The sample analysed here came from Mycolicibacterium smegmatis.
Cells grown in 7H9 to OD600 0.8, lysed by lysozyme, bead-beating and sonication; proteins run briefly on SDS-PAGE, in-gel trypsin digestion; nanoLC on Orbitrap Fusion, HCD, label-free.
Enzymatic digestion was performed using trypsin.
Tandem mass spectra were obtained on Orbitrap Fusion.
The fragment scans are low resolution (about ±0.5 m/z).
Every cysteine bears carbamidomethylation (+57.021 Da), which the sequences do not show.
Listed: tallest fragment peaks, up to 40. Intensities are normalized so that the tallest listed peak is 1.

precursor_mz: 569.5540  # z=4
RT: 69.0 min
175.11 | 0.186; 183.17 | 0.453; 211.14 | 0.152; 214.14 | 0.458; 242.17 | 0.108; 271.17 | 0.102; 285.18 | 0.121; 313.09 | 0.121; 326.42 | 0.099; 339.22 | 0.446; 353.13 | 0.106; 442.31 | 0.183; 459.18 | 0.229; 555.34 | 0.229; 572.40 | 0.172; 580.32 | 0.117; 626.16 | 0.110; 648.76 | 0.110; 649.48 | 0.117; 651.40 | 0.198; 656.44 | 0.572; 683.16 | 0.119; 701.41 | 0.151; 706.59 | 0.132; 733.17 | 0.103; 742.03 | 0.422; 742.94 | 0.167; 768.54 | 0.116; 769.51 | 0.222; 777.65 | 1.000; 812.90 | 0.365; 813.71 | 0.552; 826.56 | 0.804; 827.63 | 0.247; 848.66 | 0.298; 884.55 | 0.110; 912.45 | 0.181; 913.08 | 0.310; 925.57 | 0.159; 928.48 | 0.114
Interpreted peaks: 175.11: y1, 183.17: a2, 211.14: b2, 339.22: b3, 459.18: y3, 555.34: y4-17, 572.40: y4, 580.32: b6, 648.76: y10^2, 651.40: b7, 701.41: y5, 706.59: y11^2, 742.03: y12^2, 768.54: y13-18^2, 777.65: y13^2, 812.90: y14^2, 848.66: y15^2, 912.45: y17^2, 928.48: y7
Possible peptides: {"PLQLGAAAAADRPDVQELFHR": 0.99}
Mods: none
Molecular formula: C100H159N31O30
Monoisotopic mass: 2274.1869 Da
Bonds covered: 14 of 20
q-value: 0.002
Order not shown by the fragments: P1-L2, G5-A6, R12-D14, V15-Q16, F19-H20